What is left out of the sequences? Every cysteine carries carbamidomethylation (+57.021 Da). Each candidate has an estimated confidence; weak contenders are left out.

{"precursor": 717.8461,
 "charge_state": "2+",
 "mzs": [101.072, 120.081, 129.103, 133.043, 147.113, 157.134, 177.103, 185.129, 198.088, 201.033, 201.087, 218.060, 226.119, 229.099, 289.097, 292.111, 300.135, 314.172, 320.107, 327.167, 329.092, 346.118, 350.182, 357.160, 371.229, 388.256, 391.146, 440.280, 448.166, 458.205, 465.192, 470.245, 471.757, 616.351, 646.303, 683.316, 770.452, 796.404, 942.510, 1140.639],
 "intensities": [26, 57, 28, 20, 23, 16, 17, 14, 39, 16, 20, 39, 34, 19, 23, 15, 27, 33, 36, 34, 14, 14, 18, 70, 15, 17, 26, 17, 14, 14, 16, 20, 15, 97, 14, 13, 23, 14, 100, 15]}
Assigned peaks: y1 147.113, y3 388.256, y5 616.351, y8 942.510, y8^2 471.757, b2 218.060, b3 289.097, b4 346.118, y1-H2O 129.103, y3-NH3 371.229, internal-PQT 327.167, internal-PMQ 357.160, internal-QTPM 458.205, internal-PMQI 470.245, internal-PQTPMQ 683.316, Q immonium 101.072, F immonium 120.081, C(cam) immonium 133.043
Proposed sequence: GCAGFPQTPMQIK
Reliability: 99%
Mods: only the fixed ones | Monoisotopic mass: 1433.6795 Da | Intensity explained: 58% | Organism: Neurospora crassa | Residues whose order the peaks leave open: G1-C2, P6-T8, P9-M10, Q11-I12

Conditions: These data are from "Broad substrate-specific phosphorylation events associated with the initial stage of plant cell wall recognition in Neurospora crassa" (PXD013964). Sample organism: Neurospora crassa. The protease here was trypsin. Run on Q Exactive.